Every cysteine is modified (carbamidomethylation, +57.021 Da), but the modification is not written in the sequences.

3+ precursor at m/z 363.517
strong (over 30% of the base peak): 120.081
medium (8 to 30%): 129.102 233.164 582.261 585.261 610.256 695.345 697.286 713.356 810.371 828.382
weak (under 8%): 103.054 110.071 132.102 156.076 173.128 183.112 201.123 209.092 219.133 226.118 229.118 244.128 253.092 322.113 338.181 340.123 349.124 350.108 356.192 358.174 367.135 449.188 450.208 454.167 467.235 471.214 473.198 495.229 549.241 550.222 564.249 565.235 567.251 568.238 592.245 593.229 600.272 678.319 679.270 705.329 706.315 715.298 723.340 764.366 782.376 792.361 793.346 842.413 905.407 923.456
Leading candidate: FLDKNDHSL (0.99)
Modifications: none | Monoisotopic mass: 1087.5298 Da | Intensity explained: 66% | Bond coverage: 7 of 8 | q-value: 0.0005 | Protein: Citron Rho-interacting kinase (CIT, O14578) | Measured neutral mass: 1087.529 Da | Residues the ladder does not order: F1-L2
Fragment matches: {"132.102": "y1 +L", "219.133": "y2 +S", "356.192": "y3 +H", "471.214": "y4 +D", "585.261": "y5 +N", "713.356": "y6 +K", "828.382": "y7 +D", "201.123": "y2-H2O", "338.181": "y3-H2O", "567.251": "y5-H2O", "568.238": "y5-NH3", "695.345": "y6-H2O", "810.371": "y7-H2O", "923.456": "y8-H2O", "358.174": "b3-H2O", "244.128": "b4-NH3++", "233.164": "a2", "229.118": "internal LD", "253.092": "internal DH", "322.113": "internal DHS-H2O", "340.123": "internal DHS", "367.135": "internal NDH", "454.167": "internal NDHS", "473.198": "internal DKND", "495.229": "internal KNDH", "110.071": "immonium H", "120.081": "immonium F"}

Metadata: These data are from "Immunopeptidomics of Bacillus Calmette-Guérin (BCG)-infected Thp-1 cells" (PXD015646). The sample: organism: Homo sapiens infected with Mycobacterium bovis BCG; strain: THP-1; material: macrophage-like cells (PMA-differentiated); treatment: infection with BCG-GFP; extract: HLA class I-bound peptides (W6/32 immunoprecipitation); fraction: pooled even HPLC fractions. Data were acquired on peptides that had not been treated with a protease. MS used: Orbitrap Fusion Lumos.